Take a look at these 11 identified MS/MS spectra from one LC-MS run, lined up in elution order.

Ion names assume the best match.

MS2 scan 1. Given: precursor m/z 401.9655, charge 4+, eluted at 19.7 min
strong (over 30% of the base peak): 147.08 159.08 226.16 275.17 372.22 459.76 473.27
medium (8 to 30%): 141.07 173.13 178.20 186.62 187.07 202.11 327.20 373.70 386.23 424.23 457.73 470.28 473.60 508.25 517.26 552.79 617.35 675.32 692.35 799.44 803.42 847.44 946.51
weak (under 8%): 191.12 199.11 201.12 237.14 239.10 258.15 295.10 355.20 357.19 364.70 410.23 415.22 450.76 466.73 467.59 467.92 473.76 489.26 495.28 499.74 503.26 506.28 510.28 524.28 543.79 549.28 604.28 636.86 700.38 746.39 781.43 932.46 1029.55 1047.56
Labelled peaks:
147.08	y1
159.08	a2
173.13	internal TV-CO
186.62	y3^2
187.07	b2
199.11	internal TP
201.12	internal TV
226.16	internal PK
237.14	y4^2
258.15	y2-NH3
275.17	y2
327.20	internal TPK
355.20	y3-NH3
372.22	y3
457.73	b8-H2O^2
466.73	b8^2
470.28	internal NRAK
473.27	y4
473.60	y12^3
489.26	internal AFNR
508.25	b9-H2O^2
517.26	b9^2
604.28	b5
675.32	b6
803.42	b7
932.46	b8
Suggested sequence: DAFNRAKETVTPKQ [confident]
Bonds covered: 10 of 13
Order not shown by the fragments: D1-A2, F3-R5

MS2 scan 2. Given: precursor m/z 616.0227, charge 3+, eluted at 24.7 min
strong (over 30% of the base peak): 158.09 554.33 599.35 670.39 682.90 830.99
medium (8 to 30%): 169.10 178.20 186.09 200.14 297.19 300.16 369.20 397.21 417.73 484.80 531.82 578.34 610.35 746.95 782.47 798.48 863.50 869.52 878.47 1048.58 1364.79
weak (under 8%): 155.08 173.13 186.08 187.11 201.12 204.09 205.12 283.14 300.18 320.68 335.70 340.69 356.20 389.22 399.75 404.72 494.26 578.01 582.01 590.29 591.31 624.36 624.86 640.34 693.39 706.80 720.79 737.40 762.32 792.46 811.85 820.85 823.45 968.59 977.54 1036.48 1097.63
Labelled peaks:
158.09	a2
169.10	internal AP
186.09	b2
200.14	internal AK
283.14	b3
297.19	internal PAK
300.16	internal AVE
300.18	y5^2
335.70	y6^2
397.21	internal PAVE
399.75	y7^2
484.80	y9^2
554.33	y16^3
578.01	y17^3
578.34	y17^3+i
599.35	y5
610.35	prec-NH3^3
624.36	b13^2
624.86	b13^2+i
670.39	y6
682.90	y13^2
746.95	y14^2
782.47	y15^2
798.48	y7
830.99	y16^2
869.52	y8
878.47	b9
968.59	y9
977.54	b10
1048.58	b11
1097.63	y10
1364.79	y13
Suggested sequence: NAPAKPAVEVAKAPEVVR [confident]
Bonds covered: 11 of 17
Order not shown by the fragments: P6-V8, P14-R18

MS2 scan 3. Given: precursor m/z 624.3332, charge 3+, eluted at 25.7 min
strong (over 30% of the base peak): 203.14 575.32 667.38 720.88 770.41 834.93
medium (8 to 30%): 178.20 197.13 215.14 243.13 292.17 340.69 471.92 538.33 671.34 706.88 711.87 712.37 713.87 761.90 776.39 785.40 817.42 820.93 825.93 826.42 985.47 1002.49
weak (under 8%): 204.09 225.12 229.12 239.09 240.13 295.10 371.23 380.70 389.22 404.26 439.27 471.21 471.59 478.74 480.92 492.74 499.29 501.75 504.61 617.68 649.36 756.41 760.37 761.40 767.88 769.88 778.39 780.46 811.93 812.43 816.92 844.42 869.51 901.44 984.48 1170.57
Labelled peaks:
203.14	y2
215.14	a2
225.12	b2-H2O
229.12	internal VE
243.13	b2
371.23	b3
439.27	internal PKNV
492.74	b10-H2O^2
499.29	b4
501.75	b10^2
538.33	internal PKNVV
667.38	internal PKNVVE
671.34	b13^2
711.87	b14-H2O^2
712.37	b7-H2O
720.88	b14^2
761.40	b15-H2O^2
761.90	b15-NH3^2
770.41	b15^2
825.93	b16-H2O^2
826.42	b16-NH3^2
834.93	b16^2
844.42	b8
869.51	y8
901.44	b9
984.48	b10-H2O
985.47	b10-NH3
1002.49	b10
Suggested sequence: IEKQGSSNGTPKNVVEIA [confident]
Bonds covered: 10 of 17
Order not shown by the fragments: I1-E2, G5-N8, P11-N13, I17-A18

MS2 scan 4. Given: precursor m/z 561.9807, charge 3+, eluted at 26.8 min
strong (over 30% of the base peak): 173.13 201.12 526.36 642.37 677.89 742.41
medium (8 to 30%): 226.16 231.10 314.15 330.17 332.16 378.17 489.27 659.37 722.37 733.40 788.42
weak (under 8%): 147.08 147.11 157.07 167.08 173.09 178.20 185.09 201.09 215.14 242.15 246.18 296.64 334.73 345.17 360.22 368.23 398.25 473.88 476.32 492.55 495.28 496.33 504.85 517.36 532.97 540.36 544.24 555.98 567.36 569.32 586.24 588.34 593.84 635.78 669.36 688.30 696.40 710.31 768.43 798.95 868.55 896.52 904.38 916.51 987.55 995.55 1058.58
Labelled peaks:
147.11	y1
173.09	internal EA-CO
173.13	a2
201.09	internal EA
201.12	b2
226.16	internal PK
246.18	y2
330.17	b3
360.22	y3
368.23	internal APKA
489.27	y4
495.28	y14^3
496.33	internal PKAAK
532.97	y15^3
555.98	prec-H2O^3
588.34	y5
593.84	y11^2
642.37	y12^2
659.37	y6
677.89	y13^2
733.40	y14-H2O^2
742.41	y14^2
768.43	b8
788.42	y7
798.95	y15^2
896.52	b9
916.51	y8
987.55	y9
1058.58	y10
Suggested sequence: SIEAPKAAKEAVENVK [confident]
Bonds covered: 15 of 15
Order not shown by the fragments: none

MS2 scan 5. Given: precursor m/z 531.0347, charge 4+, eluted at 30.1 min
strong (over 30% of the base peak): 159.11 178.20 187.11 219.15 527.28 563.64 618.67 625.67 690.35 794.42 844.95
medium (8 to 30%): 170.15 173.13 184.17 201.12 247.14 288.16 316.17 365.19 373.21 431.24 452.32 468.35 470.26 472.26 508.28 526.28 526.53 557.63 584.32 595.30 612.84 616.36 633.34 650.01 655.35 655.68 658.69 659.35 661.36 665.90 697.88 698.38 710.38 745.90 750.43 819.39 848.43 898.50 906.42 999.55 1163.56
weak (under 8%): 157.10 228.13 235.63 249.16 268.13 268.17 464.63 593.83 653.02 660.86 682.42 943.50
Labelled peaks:
173.13	internal VT-CO
187.11	y3^2
201.12	internal VT
219.15	a2
235.63	y4^2
247.14	b2
288.16	internal SVT
316.17	b3-H2O
373.21	y3
470.26	y4
526.53	prec-H2O^4
527.28	y5
563.64	y16^3
625.67	y18^3
658.69	y19^3
690.35	y6
710.38	y13^2
745.90	y14^2
794.42	y15^2
819.39	y7
844.95	y16^2
906.42	y8
1163.56	y11
Suggested sequence: FVSVTPAKKGSISEYGPPEK [confident]
Bonds covered: 13 of 19
Order not shown by the fragments: S3-V4, G10-I12, P18-K20

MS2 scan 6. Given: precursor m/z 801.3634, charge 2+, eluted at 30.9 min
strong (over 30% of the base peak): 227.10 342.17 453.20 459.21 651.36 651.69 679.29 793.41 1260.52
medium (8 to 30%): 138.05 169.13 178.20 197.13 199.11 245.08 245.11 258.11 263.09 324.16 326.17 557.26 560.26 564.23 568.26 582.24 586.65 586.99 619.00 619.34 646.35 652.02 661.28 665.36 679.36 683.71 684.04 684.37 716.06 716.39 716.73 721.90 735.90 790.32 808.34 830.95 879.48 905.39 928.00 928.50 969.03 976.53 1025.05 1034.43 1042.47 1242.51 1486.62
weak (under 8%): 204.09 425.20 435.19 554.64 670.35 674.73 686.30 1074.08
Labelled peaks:
245.08	y2-H2O
263.09	y2
459.21	y4
557.26	b5
560.26	y5
686.30	b6
1042.47	b9
Suggested sequence: AEQEVEEQVTPVED [probable]
Bonds covered: 5 of 13
Order not shown by the fragments: A1-V5, E7-V9, P11-V12, E13-D14

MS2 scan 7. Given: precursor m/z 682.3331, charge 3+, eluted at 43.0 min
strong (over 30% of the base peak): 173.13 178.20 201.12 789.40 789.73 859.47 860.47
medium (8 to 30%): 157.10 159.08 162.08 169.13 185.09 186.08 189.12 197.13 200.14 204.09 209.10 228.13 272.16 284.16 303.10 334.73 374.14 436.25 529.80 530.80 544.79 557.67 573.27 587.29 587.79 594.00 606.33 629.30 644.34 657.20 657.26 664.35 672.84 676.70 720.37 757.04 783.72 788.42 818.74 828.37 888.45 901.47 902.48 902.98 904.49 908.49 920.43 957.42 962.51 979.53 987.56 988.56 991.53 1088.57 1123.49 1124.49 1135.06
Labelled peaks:
544.79	y11^2
606.33	y6
720.37	y7
828.37	b9
904.49	y9
957.42	b10
991.53	y10
1088.57	y11
1123.49	b12-H2O
Suggested sequence: APASDSAVEEPSLANTGAVMK [probable]
Bonds covered: 6 of 20
Order not shown by the fragments: A1-E9, L13-A14, T16-K21

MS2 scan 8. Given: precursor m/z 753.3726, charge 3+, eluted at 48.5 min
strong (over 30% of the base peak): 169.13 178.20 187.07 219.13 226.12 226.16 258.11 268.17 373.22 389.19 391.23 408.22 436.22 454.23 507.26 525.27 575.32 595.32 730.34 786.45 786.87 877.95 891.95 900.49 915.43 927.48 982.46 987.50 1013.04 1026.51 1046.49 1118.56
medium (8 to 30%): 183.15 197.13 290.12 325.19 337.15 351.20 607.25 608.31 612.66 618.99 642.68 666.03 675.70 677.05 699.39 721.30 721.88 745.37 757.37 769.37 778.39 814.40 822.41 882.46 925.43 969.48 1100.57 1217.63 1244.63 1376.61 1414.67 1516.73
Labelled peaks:
187.07	b2
219.13	y2
226.12	internal GAP
258.11	b3
268.17	internal APV
325.19	internal GAPV
337.15	b4-H2O
436.22	b5-H2O
454.23	b5
507.26	b6-H2O
525.27	b6
608.31	b7-H2O
757.37	y15-H2O^2
814.40	b9
915.43	b19^2
925.43	b10-H2O
969.48	y9-H2O
987.50	y9
1244.63	y12
Suggested sequence: EGAPVATTSEAGSLDKEEGPLLS [confident]
Bonds covered: 9 of 22
Order not shown by the fragments: E1-G2, P4-V5, T7-S9, E10-A11, G12-L14, D15-G19, P20-L21, L22-S23

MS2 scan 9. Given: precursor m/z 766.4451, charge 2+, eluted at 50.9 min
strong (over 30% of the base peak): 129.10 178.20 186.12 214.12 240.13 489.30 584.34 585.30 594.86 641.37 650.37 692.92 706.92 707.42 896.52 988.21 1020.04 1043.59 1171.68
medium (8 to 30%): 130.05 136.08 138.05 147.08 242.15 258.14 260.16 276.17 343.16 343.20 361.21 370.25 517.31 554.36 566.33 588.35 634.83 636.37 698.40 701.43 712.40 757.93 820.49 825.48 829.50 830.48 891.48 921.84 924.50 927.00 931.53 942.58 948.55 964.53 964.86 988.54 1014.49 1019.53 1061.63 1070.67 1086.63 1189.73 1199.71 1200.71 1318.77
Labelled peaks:
186.12	a2
214.12	b2
240.13	internal EK-H2O
242.15	internal IQ
258.14	internal EK
276.17	internal FK
343.16	b3
343.20	y3-H2O
361.21	y3
370.25	internal KIQ
489.30	y4
517.31	internal FKQI
566.33	b5-H2O
584.34	b5
636.37	y5
641.37	b11-H2O^2
650.37	b11^2
698.40	b12-NH3^2
706.92	b12^2
707.42	y6
712.40	b6
757.93	prec-NH3^2
820.49	y7
825.48	b7
896.52	b8
931.53	y8-NH3
948.55	y8
1043.59	b9
1061.63	y9
1171.68	b10
1189.73	y10
1318.77	y11
Suggested sequence: NVEKIQLAFKQIT [confident]
Bonds covered: 11 of 12
Order not shown by the fragments: N1-V2

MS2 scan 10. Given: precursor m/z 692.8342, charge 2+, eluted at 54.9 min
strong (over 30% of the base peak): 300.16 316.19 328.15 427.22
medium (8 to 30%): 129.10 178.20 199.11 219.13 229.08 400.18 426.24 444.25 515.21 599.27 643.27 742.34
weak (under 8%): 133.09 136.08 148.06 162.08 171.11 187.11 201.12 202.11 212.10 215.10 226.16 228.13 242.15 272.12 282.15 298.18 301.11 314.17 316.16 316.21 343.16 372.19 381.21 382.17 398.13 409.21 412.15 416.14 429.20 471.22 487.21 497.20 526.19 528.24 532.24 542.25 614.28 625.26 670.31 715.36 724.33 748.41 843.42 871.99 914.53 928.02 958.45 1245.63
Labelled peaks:
171.11	internal PT-CO
187.11	internal DV-CO
199.11	internal PT
201.12	y2-H2O
215.10	internal DV
219.13	y2
228.13	internal VQ
229.08	b2
272.12	internal VDG
298.18	y3-H2O
300.16	a3
301.11	internal DGAG
314.17	internal DVV
316.19	y3
328.15	b3
343.16	internal DVQ
400.18	internal GDVQ
409.21	b4-H2O
426.24	y4-H2O
427.22	b4
429.20	internal DVVD
444.25	y4
542.25	b5
599.27	b6
670.31	b7
715.36	y7
843.42	y9
958.45	y10
Suggested sequence: [Acetyl]-ADVVDGAGDVQPTV [confident]
Bonds covered: 9 of 13
Order not shown by the fragments: A1-D2, G8-V10, T13-V14

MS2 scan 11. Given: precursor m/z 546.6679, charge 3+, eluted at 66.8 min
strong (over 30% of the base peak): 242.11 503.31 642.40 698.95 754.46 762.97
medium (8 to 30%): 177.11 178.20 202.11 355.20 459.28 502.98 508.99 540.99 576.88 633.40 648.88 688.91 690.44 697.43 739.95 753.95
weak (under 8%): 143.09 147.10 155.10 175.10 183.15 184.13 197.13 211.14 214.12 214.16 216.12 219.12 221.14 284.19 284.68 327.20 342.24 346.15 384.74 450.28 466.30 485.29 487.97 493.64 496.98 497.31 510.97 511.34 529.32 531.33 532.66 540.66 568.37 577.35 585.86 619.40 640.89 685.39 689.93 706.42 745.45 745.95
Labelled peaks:
183.15	internal PL-CO
211.14	internal PL
214.12	a2
242.11	b2
327.20	a3
342.24	y3
355.20	b3
466.30	y12^3
508.99	y13^3
540.66	prec-H2O^3
540.99	prec-NH3^3
568.37	y10-NH3^2
576.88	y10^2
633.40	y11-H2O^2
642.40	y11^2
648.88	b11^2
690.44	y12-NH3^2
698.95	y12^2
753.95	b13^2
754.46	y13-NH3^2
762.97	y13^2
Suggested sequence: [Acetyl]-AQLMSVARRLKPLL [probable]
Bonds covered: 6 of 13
Order not shown by the fragments: S5-K11, P12-L13

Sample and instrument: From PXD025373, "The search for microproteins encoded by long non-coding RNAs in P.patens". Species sampled: Physcomitrium patens. Endogenous peptide extraction as described previously; LC-MS/MS on a Q Exactive HF. Experimental condition: material: gametophore; extract: endogenous peptides. These peptides were analyzed without prior protease digestion. Precursors were fragmented using HCD; instrument: Q Exactive HF.